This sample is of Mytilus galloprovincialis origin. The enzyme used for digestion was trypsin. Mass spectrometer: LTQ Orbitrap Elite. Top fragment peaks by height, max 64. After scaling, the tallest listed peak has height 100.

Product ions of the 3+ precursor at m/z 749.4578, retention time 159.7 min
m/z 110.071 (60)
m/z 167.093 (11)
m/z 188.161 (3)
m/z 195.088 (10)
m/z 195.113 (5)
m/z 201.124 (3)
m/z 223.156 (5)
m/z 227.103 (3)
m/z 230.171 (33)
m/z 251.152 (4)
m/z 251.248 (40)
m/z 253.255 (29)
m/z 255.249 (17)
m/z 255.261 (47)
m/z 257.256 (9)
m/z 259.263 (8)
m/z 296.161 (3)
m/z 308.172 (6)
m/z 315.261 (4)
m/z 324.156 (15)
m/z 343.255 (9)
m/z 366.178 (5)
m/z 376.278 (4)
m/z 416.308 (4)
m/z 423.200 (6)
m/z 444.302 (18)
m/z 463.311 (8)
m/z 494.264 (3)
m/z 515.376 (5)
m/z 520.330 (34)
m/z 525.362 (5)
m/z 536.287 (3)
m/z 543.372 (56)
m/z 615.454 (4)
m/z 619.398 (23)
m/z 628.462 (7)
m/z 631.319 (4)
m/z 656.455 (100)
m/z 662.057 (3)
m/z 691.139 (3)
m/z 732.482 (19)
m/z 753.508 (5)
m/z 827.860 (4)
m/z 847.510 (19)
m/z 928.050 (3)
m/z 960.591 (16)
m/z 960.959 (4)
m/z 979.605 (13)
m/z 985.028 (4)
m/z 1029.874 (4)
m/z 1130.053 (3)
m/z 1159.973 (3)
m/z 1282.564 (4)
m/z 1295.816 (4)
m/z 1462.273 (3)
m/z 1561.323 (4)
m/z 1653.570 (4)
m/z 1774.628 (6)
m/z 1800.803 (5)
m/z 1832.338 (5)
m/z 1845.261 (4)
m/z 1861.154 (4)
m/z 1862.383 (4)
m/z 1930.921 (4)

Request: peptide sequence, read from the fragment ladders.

A neutral mass of 2245.352 Da follows from the precursor at m/z 749.4578 with charge 3+.

Start at 19.018 (water plus a proton) and follow the y series from the C-terminus:
y1 376.278: +357.260 = K(+229.16)
y2 463.311: +87.033 = S
y3 520.330: +57.019 = G
y4 619.398: +99.068 = V
y5 732.482: +113.084 = L/I
y6 847.510: +115.028 = D
y7 960.591: +113.081 = L/I
MH+ exceeds the last y ion by 1285.77, corresponding to an unresolved gap

b series, N-terminal end first, starting from the mass of a proton (1.007):
b1 343.255: +342.248 = L/I with the terminal +229.16
b2 444.302: +101.047 = T
b3 543.372: +99.070 = V
b4 656.455: +113.083 = L/I
b5 753.508: +97.053 = P
b7 979.605: +226.097 = a gap that could be E + P

b 979.605 plus y 960.591 differs from the neutral mass plus two protons by 307.17 = an unresolved gap

Combined: [TMT6plex]-LTVLP[gap 226.097][gap 307.17]LDLVGSK[TMT6plex]. These steps give only the mass of each gap. Mass does not tell L from I, so L stands for either.

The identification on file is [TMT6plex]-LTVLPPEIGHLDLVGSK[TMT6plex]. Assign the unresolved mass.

226.097 Da is PE, whose residues add up to 226.095.
307.17 Da is IGH, whose residues add up to 307.164.
The whole peptide comes to 2245.345 Da, against 2245.352 measured.

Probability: 99%
Fragment matches:
656.455,b4
110.071,imm. H
543.372,b3
520.330,y3
230.171,tag ion
619.398,y4
847.510,y6
732.482,y5
444.302,b2
960.591,y7
324.156,internal PPE
979.605,b7
167.093,internal GH-CO
195.088,internal GH
343.255,b1
463.311,y2
628.462,a4
308.172,internal IGH
423.200,internal GHLD
195.113,internal PP
515.376,a3
223.156,y2-H2O 2+
753.508,b5
366.178,internal HLD
525.362,b3-H2O
416.308,a2
315.261,a1
376.278,y1
631.319,internal PPEIGH
251.152,internal HL
494.264,internal PPEIG
201.124,internal TV
227.103,internal PE